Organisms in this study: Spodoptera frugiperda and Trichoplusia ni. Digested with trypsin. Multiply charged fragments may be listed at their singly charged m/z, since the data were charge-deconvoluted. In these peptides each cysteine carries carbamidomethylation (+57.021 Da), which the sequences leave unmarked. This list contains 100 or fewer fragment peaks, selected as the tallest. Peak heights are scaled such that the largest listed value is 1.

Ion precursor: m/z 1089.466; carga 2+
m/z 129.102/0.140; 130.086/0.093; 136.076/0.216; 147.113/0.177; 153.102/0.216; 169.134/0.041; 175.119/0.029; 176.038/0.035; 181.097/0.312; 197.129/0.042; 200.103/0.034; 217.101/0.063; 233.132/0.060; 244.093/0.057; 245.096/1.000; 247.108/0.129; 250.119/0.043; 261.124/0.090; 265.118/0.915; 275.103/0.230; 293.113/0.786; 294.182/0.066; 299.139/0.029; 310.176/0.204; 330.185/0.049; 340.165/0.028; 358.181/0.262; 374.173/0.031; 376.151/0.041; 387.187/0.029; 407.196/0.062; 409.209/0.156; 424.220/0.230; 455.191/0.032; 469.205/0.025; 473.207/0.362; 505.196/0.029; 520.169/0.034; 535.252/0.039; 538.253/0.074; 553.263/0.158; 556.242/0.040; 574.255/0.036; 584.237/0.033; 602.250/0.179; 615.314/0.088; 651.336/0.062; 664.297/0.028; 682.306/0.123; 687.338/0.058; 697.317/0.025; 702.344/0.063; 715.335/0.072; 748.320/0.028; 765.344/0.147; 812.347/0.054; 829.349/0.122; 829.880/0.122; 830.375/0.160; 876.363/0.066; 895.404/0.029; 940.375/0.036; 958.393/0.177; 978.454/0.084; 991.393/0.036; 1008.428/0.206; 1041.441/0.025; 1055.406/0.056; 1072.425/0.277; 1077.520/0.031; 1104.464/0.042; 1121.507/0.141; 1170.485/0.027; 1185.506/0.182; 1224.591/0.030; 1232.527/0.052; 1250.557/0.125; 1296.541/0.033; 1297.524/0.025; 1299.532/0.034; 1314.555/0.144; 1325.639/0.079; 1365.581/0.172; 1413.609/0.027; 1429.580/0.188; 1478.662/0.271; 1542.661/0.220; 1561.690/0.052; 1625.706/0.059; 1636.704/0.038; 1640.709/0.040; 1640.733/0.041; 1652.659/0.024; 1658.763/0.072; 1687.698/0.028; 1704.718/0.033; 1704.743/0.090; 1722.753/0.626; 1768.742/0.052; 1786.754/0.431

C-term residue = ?
Lysine, i.e. K.

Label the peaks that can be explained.
y1 +K	147.113
y2 +Y	310.176
y3 +N	424.220
y4 +E	553.263
y5 +E	682.306
y6 +M(+15.99)	829.349
y7 +E	958.393
y8 +N	1072.425
y9 +L	1185.506
y10 +E	1314.555
y11 +D	1429.580
y12 +L	1542.661
y14 +PM(+15.99)	1786.754
b2 +EY	293.113
y1-H2O	129.102
y1-NH3	130.086
y3-NH3	407.196
y4-H2O	535.252
y5-H2O	664.297
y6-CH4SO	765.344
y7-H2O	940.375
y8-CH4SO	1008.428
y8-NH3	1055.406
y9-CH4SO	1121.507
y10-CH4SO	1250.557
y10-H2O	1296.541
y10-NH3	1297.524
y11-CH4SO	1365.581
y12-CH4SO	1478.662
y13-CH4SO	1625.706
y14-CH4SO	1722.753
y14-H2O	1768.742
b2-H2O	275.103
b3-H2O	374.173
a2	265.118
int(VP-CO)	169.134
int(VP)	197.129
int(PM(+15.99)-CO)	217.101
int(NE)	244.093
int(PM(+15.99))	245.096
int(PM(+15.99)L)	358.181
int(PM(+15.99)LD)	473.207
int(M(+15.99)LDE)	505.196
int(NEM(+15.99)E)	520.169
int(PM(+15.99)LDE)	602.250
int(PM(+15.99)LDEL)	715.335
Y immonium	136.076

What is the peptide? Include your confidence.
#1 EYVPM(+15.99)LDELNEM(+15.99)EENYK (99%)

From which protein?
Elongator complex protein 1 (SFRICE_005014, A0A2H1VLT3, Spodoptera frugiperda), residues 1365 to 1381; number of other genes with the same peptide: 1.

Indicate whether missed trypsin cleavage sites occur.
Zero.

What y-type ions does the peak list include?
y1, y2, y3, y4, y5, y6, y7, y8, y9, y10, y11, y12 and y14.

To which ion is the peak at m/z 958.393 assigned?
m/z 958.393 is identified as y7, representing the last 7 residues (EMEENYK), charge 1+.